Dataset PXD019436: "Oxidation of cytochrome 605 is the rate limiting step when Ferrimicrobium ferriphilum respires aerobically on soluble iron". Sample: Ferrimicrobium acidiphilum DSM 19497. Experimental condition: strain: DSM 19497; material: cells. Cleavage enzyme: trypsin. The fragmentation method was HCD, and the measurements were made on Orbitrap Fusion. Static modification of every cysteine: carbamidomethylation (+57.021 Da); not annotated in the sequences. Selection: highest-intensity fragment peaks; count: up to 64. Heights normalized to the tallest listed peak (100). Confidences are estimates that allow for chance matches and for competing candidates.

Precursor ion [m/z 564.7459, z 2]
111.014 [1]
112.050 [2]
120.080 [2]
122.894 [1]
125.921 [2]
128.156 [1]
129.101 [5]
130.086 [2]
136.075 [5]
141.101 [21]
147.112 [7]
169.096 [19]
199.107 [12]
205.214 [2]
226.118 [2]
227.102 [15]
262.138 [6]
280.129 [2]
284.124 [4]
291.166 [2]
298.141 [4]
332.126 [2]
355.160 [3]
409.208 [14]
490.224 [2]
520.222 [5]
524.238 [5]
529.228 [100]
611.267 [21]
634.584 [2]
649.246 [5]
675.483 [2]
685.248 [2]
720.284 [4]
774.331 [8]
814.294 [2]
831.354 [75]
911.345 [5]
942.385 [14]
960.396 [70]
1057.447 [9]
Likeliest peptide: APEGYSDFDK
Confidence: confident
Modified residues: none | Elemental formula: C50H69N11O19 | Theoretical neutral mass: 1127.4771 Da | Cleavages seen: 9 of 9
Annotated peaks: 529.23 is y9 2+, 831.35 is y7, 960.40 is y8, 611.27 is y5, 141.10 is a2, 169.10 is b2, 227.10 is internal PE, 942.39 is y8-H2O, 409.21 is y3, 199.11 is internal PE-CO, 1057.45 is y9, 774.33 is y6, 147.11 is y1, 262.14 is y2, 520.22 is y9-H2O 2+, 524.24 is y4, 136.08 is Imm-Y, 129.10 is y1-H2O, 649.25 is internal PEGYSD, 284.12 is internal PEG, 720.28 is b7, 298.14 is b3, 355.16 is b4, 130.09 is y1-NH3, 280.13 is b3-H2O, 120.08 is Imm-F